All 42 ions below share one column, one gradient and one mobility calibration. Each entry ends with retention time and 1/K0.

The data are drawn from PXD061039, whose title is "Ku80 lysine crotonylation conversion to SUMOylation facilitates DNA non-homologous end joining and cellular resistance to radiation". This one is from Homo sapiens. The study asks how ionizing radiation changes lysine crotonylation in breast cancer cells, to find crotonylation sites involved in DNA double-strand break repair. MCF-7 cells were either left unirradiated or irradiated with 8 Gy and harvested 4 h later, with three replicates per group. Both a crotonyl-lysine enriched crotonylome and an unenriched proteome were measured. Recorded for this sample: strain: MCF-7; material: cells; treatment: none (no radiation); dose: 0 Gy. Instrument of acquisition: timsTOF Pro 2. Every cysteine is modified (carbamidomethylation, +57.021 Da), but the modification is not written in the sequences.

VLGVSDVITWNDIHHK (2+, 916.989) RT 44.8 min; 1/K0 = 1.216
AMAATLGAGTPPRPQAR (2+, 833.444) RT 15.5 min; 1/K0 = 1.122
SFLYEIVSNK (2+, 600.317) RT 47.3 min; 1/K0 = 0.927
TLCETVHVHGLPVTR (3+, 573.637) RT 24.2 min; 1/K0 = 0.890
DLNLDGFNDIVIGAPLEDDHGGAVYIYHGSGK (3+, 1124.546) RT 76.5 min; 1/K0 = 1.115
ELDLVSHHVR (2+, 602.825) RT 10.4 min; 1/K0 = 0.944
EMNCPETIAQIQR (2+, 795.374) RT 26.9 min; 1/K0 = 1.054
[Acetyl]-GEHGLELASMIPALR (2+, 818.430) RT 75.6 min; 1/K0 = 1.063
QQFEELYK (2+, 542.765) RT 21.2 min; 1/K0 = 0.903
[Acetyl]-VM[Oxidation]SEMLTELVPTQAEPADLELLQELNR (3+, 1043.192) RT 79.1 min; 1/K0 = 1.074
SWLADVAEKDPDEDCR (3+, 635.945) RT 34.0 min; 1/K0 = 0.852
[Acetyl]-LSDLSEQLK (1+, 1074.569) RT 32.8 min; 1/K0 = 1.207
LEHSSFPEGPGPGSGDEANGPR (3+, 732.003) RT 16.7 min; 1/K0 = 0.914
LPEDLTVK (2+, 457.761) RT 21.2 min; 1/K0 = 0.803
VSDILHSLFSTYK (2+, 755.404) RT 62.1 min; 1/K0 = 1.050
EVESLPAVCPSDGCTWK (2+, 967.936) RT 42.0 min; 1/K0 = 1.134
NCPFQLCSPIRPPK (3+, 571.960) RT 38.5 min; 1/K0 = 0.874
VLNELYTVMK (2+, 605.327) RT 44.5 min; 1/K0 = 0.930
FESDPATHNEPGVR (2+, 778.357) RT 8.2 min; 1/K0 = 1.038
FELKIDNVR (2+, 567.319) RT 44.6 min; 1/K0 = 0.899
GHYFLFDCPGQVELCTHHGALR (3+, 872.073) RT 42.4 min; 1/K0 = 0.992
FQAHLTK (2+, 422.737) RT 4.1 min; 1/K0 = 0.798
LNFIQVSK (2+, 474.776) RT 29.7 min; 1/K0 = 0.829
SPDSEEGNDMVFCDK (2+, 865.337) RT 23.5 min; 1/K0 = 1.058
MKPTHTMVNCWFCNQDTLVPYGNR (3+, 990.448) RT 48.1 min; 1/K0 = 1.023
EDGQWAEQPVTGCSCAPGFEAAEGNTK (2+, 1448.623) RT 41.0 min; 1/K0 = 1.341
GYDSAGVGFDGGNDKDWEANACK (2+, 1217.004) RT 30.0 min; 1/K0 = 1.243
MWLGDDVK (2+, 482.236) RT 29.9 min; 1/K0 = 0.832
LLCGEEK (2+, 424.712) RT 4.7 min; 1/K0 = 0.774
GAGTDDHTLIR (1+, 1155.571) RT 7.0 min; 1/K0 = 1.161
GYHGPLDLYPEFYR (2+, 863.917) RT 53.9 min; 1/K0 = 1.116
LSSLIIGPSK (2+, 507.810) RT 30.4 min; 1/K0 = 0.832
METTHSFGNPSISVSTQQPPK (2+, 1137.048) RT 26.4 min; 1/K0 = 1.238
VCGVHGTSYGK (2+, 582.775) RT 0.7 min; 1/K0 = 0.917
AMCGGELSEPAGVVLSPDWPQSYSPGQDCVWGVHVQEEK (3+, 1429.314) RT 73.3 min; 1/K0 = 1.178
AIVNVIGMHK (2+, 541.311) RT 22.9 min; 1/K0 = 0.900
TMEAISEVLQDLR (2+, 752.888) RT 74.5 min; 1/K0 = 1.041
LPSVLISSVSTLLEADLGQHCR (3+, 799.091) RT 83.2 min; 1/K0 = 1.038
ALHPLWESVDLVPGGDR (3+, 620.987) RT 59.5 min; 1/K0 = 0.815
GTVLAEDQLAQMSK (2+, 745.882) RT 35.1 min; 1/K0 = 1.038
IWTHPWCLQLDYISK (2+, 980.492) RT 61.8 min; 1/K0 = 1.195
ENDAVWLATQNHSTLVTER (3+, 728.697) RT 38.8 min; 1/K0 = 0.920